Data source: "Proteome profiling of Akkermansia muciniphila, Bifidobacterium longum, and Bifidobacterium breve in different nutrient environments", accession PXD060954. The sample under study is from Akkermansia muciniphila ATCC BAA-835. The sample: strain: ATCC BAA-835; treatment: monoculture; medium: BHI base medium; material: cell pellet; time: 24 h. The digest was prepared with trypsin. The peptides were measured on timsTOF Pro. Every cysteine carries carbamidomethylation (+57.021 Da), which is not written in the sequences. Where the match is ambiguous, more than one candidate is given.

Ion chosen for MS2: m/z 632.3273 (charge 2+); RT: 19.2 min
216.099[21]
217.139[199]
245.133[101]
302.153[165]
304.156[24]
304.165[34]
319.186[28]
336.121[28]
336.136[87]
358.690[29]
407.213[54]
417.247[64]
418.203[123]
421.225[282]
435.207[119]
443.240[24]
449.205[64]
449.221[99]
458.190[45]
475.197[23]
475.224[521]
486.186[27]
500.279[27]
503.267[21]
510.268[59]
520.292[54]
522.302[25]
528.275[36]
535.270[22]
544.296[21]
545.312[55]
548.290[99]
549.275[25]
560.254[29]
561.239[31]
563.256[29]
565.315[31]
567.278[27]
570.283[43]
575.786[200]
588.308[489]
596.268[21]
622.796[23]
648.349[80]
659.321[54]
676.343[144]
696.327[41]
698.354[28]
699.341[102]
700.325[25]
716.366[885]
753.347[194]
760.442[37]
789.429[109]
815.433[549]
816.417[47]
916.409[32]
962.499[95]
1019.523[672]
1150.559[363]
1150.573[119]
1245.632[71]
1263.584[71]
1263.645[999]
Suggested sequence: IMGFVQLGGGER
Est. probability: 0.99
Mods: none
Molecular formula: C55H90N16O16S
Theoretical neutral mass: 1262.6441 Da
Precursor mass error: -3.2 ppm
Intensity explained: 80%
Bond coverage: 9 of 11
Protein's organism: Akkermansia muciniphila
Residues whose order the peaks leave open: E11-R12
Peak identities: 304.17 y2+ | 418.20 y4+ | 475.22 y5+ | 588.31 y6+ | 716.37 y7+ | 358.69 y7++ | 815.43 y8+ | 962.50 y9+ | 1019.52 y10+ | 510.27 y10++ | 1150.57 y11+ | 575.79 y11++ | 245.13 b2+ | 302.15 b3+ | 449.22 b4+ | 548.29 b5+ | 676.34 b6+ | 789.43 b7+ | 458.19 y5-NH3+ | 698.35 y7-H2O+ | 699.34 y7-NH3+ | 567.28 y11-NH3++ | 659.32 b6-NH3+ | 217.14 a2+ | 421.23 a4+ | 520.29 a5+ | 648.35 a6+ | 1263.65 precursor+ | 336.14 int(MGF) | 435.21 int(MGFV)